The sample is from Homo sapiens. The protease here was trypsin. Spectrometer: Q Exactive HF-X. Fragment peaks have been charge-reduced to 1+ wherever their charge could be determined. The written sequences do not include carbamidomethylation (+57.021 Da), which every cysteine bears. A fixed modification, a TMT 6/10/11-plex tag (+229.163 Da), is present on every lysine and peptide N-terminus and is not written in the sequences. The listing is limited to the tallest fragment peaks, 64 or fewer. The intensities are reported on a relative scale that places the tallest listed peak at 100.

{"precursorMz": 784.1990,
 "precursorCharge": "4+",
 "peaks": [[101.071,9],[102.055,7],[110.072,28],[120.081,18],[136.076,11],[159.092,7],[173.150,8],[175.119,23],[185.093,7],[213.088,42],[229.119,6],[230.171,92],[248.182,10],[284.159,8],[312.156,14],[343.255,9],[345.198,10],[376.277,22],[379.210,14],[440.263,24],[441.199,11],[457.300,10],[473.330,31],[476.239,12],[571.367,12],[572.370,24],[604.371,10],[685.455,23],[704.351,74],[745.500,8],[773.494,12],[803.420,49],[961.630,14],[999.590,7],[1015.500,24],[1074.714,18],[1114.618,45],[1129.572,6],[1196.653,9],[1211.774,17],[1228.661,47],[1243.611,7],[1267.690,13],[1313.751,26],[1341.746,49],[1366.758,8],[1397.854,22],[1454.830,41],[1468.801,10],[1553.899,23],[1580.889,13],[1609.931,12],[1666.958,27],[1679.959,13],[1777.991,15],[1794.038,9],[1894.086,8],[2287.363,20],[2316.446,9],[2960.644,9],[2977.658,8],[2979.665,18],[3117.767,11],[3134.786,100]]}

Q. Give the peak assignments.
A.
- y1, 175.119
- y3, 379.210
- y8, 1196.653
- y9, 1267.690
- y10, 1366.758
- y12, 1580.889
- y13, 1679.959
- b1, 345.198
- b3, 773.494
- b5, 999.590
- b6, 1114.618
- b7, 1228.661
- b8, 1341.746
- b9, 1454.830
- b10, 1553.899
- a3, 745.500
- a8, 1313.751
- imm E, 102.055
- imm F, 120.081
- tag ion, 230.171

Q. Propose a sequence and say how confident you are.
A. DAKPEDNLLVLTVATKETEGFR - 0.99

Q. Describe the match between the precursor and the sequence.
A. Calculation gives m/z 784.1983, hence an error of +0.9 ppm.